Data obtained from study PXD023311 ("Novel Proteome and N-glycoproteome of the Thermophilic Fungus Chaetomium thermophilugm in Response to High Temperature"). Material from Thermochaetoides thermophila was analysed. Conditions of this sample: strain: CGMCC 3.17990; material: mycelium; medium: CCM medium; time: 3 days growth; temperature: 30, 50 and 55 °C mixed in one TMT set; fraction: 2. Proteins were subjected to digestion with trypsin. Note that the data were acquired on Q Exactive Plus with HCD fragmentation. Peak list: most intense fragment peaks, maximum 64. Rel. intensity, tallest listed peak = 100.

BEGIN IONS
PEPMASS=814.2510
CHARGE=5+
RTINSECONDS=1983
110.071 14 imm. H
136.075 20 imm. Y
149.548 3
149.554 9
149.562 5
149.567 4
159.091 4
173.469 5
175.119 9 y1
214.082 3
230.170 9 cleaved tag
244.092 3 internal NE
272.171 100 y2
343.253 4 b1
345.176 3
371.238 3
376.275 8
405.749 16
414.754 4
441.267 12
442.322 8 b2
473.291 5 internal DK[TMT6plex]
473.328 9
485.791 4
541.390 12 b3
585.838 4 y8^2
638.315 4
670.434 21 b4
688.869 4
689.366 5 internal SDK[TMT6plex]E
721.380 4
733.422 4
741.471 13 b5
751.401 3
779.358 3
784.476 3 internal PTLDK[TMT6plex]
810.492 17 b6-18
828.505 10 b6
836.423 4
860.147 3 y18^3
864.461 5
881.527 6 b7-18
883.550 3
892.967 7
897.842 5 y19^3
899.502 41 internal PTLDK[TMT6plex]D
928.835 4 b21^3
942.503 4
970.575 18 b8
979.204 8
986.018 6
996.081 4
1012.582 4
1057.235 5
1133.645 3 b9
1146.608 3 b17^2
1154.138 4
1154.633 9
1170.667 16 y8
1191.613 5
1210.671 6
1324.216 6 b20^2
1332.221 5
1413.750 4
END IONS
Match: [TMT6plex]-IVVEASAAYNEINSDK[TMT6plex]EILEHIPTLDK[TMT6plex]DPR (99%)
Elemental formula: C172[13C]12H299N42[15N]3O57 | Monoisotopic mass: 4066.2195 Da | Matched intensity: 65% | Bond coverage: 16 of 29 | Precursor neutral mass: 4066.219 Da